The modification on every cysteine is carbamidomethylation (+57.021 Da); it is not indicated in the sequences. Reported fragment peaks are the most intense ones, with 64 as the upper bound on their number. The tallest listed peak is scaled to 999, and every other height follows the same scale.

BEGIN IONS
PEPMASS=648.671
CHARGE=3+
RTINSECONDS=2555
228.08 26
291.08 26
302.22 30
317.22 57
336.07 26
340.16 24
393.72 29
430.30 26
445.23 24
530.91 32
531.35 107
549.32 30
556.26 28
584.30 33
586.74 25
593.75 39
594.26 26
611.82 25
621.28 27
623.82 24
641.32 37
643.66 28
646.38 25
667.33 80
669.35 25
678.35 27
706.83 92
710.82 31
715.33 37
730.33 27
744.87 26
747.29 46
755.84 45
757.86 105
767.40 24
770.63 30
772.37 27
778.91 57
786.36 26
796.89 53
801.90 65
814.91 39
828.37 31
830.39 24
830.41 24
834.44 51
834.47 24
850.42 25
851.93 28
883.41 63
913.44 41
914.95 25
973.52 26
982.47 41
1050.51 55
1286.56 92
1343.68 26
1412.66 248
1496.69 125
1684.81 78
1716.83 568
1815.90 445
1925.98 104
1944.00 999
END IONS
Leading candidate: KVCGRPPVTDGMDTLGLK [99%]
Modifications: only the fixed ones; Formula: C82H142N24O26S2; Theoretical neutral mass: 1942.9969 Da; Cleavages seen: 13 of 17; Precursor neutral mass: 1942.991 Da
Ion assignments:
  317.22 y3
  430.30 y4
  531.35 y5
  584.30 b11++
  623.82 y12++
  646.38 y6
  757.86 b14++
  778.91 y15++
  834.44 y8
  1050.51 y10
  1343.68 y13
  1496.69 b14-H2O
  1684.81 b16
  1716.83 y16
  1815.90 y17
  1944.00 precursor

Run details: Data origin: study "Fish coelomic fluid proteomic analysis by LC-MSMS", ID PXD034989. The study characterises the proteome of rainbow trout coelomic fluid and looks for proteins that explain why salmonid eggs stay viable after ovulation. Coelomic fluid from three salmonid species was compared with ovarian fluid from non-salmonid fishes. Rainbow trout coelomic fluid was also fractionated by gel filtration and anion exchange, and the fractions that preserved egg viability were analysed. The enzyme used for digestion was trypsin. Spectrometer: timsTOF Pro.